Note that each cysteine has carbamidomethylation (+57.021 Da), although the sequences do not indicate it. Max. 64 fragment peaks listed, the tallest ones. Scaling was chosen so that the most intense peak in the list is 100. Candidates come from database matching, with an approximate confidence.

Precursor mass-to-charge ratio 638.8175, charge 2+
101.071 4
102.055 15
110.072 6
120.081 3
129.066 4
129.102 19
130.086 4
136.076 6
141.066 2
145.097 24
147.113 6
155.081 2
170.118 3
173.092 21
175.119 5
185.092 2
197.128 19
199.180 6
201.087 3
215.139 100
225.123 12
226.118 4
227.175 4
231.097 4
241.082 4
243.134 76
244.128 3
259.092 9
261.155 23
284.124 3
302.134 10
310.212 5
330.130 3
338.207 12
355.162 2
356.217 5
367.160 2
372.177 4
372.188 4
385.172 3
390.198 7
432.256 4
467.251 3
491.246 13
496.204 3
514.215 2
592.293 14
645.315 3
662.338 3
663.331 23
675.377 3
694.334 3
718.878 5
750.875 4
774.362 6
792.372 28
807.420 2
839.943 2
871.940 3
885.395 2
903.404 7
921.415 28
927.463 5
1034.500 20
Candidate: ELLEQ(deam)ATTQ(deam)NK
Probability correct: 98%
Formula: C53H89N13O23 | Calculated monoisotopic mass: 1275.6194 Da | Precursor error: +0.8 ppm | Backbone bonds with an ion: 9 of 10 | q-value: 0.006 | Species: Coprothermobacter proteolyticus | Precursor neutral mass: 1275.620 Da | Residues whose order the peaks leave open: E1-L2
What each peak is: 102.06 a(1); 129.10 y(1)-H2O; 130.09 y(1)-NH3; 145.10 internal AT-CO; 147.11 y(1); 155.08 internal AT-H2O; 173.09 internal AT; 199.18 internal LL-CO; 201.09 internal Q(deam)A; 215.14 a(2); 225.12 b(2)-H2O; 227.18 internal LL; 231.10 internal TQ(deam); 241.08 internal EQ(deam)-H2O; 243.13 b(2); 244.13 y(2)-NH3; 259.09 internal EQ(deam); 261.16 y(2); 284.12 internal Q(deam)AT-H2O; 302.13 internal Q(deam)AT; 330.13 internal EQ(deam)A; 338.21 b(3)-H2O; 356.22 b(3); 372.18 internal LEQ(deam); 372.19 y(3)-H2O; 390.20 y(3); 467.25 b(4)-H2O; 491.25 y(4); 592.29 y(5); 645.32 y(6)-H2O; 663.33 y(6); 774.36 y(7)-H2O; 792.37 y(7); 903.40 y(8)-H2O; 921.42 y(8); 1034.50 y(9)

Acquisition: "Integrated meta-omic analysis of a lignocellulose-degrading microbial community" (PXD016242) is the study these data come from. The sample: organism: SEM1b microbial consortium (Ruminiclostridium thermocellum, Coprothermobacter proteolyticus, Methanothermobacter thermautotrophicus and others); material: cells from culture; medium: spruce cellulose medium; time: 23 h. The digest was prepared with trypsin. MS2 spectra: HCD, acquired on Q Exactive.